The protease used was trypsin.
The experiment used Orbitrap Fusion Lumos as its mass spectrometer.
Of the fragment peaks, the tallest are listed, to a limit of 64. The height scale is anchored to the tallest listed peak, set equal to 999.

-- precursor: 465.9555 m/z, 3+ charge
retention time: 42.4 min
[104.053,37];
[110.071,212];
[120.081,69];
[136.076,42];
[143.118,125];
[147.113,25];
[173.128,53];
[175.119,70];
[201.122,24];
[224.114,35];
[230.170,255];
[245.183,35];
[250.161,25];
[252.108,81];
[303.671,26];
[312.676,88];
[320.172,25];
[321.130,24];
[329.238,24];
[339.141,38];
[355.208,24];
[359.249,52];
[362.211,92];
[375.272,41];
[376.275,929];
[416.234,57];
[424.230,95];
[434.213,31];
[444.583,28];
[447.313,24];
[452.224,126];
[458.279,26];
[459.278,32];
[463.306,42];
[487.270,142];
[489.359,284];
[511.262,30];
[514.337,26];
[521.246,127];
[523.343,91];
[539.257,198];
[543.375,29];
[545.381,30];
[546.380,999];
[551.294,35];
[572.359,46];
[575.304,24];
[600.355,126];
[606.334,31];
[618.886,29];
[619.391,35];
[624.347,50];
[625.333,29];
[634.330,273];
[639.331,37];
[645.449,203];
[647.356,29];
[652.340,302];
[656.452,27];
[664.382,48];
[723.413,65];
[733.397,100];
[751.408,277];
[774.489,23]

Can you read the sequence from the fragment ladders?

Precursor record: m/z 465.9555 | charge 3+ | neutral mass 1394.845 Da.

From the C-terminus, the y series, with water plus one proton (19.018) as its origin:
y1 376.275: +357.257 = K(+229.16)
y2 489.359: +113.084 = L/I
y3 546.380: +57.021 = G
y4 645.449: +99.069 = V
MH+ - last y ion: 750.40 = a stretch of undetermined residues

In the b series, reading runs from the N-terminus and begins at a proton (1.007):
b2 201.122: +200.115 = tentatively L/I + S, or T + V, order unknown
b4 452.224: +251.102 = tentatively H + N, order unknown
b5 539.257: +87.033 = S
b6 652.340: +113.083 = L/I
b7 751.408: +99.068 = V

Together the steps give [200.115 Da][251.102 Da]SLVVGLK(tmt), with each open stretch written as its mass. L = Leu or Ile.

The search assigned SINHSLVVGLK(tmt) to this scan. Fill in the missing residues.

Gap 200.115 -> SI (200.116)
Gap 251.102 -> NH (251.102)
The whole peptide comes to 1394.845 Da, against 1394.845 measured.

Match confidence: 99%
Interpreted peaks: 110.071 Imm-H | 173.128 a2 | 201.122 b2 | 224.114 NH-CO internal | 230.170 whole tag | 245.183 y2++ | 252.108 NH internal | 321.130 NHS-H2O internal | 339.141 NHS internal | 359.249 y1-NH3 | 376.275 y1 | 424.230 a4 | 434.213 b4-H2O | 452.224 b4 | 489.359 y2 | 511.262 a5 | 521.246 b5-H2O | 539.257 b5 | 546.380 y3 | 624.347 a6 | 634.330 b6-H2O | 645.449 y4 | 652.340 b6 | 723.413 a7 | 733.397 b7-H2O | 751.408 b7